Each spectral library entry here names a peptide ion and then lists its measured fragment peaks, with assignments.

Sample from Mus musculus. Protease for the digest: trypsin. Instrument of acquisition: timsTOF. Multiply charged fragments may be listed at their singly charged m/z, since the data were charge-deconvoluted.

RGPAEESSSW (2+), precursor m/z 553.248
117.066 10
120.081 18
129.102 40
130.050 5
130.065 7
130.086 14
131.082 12
136.076 13
143.118 29
145.061 19
146.060 7
147.113 25
159.077 7
159.092 29 Imm-W
169.097 6
172.108 7
175.119 8
182.081 10
185.092 7
185.165 9
187.072 6
188.071 100
199.071 6
199.108 31
201.123 6
205.097 64 y1
213.087 9
215.139 24
229.118 8
231.114 11
242.150 7
243.134 32
247.107 5
251.103 10
260.087 20
260.197 18
274.119 6 y2-H2O
286.104 9
292.129 38 y2
293.112 31
335.136 6
445.716 5
511.260 15 b5
517.295 7
538.297 7
559.816 8
590.317 6
595.330 6
640.305 18 b6
647.339 8
703.400 9
727.337 18 b7
740.363 6
786.377 15 a8
796.357 14 b8-H2O
806.376 8
814.367 30 b8
862.396 7
869.474 10
873.408 30 a9
883.391 17 b9-H2O
901.401 61 b9
999.551 19
1047.588 9
Probability correct: 0.99

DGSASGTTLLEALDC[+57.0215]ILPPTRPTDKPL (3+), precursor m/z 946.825
197.129 7 internal TL-H2O
198.088 4 internal GSA-H2O
199.108 4 internal PT
199.181 4 internal LL-CO
201.123 10 internal LD-CO
204.087 4
211.145 6 y2-H2O
213.087 4
215.140 9 internal TL
216.098 5 internal GSA
226.119 6
227.102 7
227.175 6 internal LL
228.135 5
229.120 7 internal LD
229.155 22 y2
230.114 4
240.135 4
242.078 17 b3-H2O
242.150 5
243.135 7 internal LE
260.088 9 b3
277.118 5
286.139 6
300.156 5 internal ALD
312.155 5
313.115 7 b4-H2O
314.170 4 internal LEA
326.170 9
342.200 6
344.153 5
353.218 4
371.232 4
439.259 4
440.209 5
442.225 5
553.293 5
569.263 8
587.279 51
609.358 4
630.350 8
669.372 4
700.363 20
702.337 4
765.391 10
772.352 4 b9-H2O
815.397 8
893.486 21
928.470 4
929.460 4
968.518 5 y17(2+)
1024.584 5 y9
1121.635 100 y10
1234.731 9 y11
1301.580 4
1507.816 6
1622.862 10 y14
1806.984 5 y16
1891.939 45
2049.116 15 y18
2162.198 6 y19
2263.230 7 y20
2421.307 10 y22
2508.343 15 y23
Probability correct: 0.99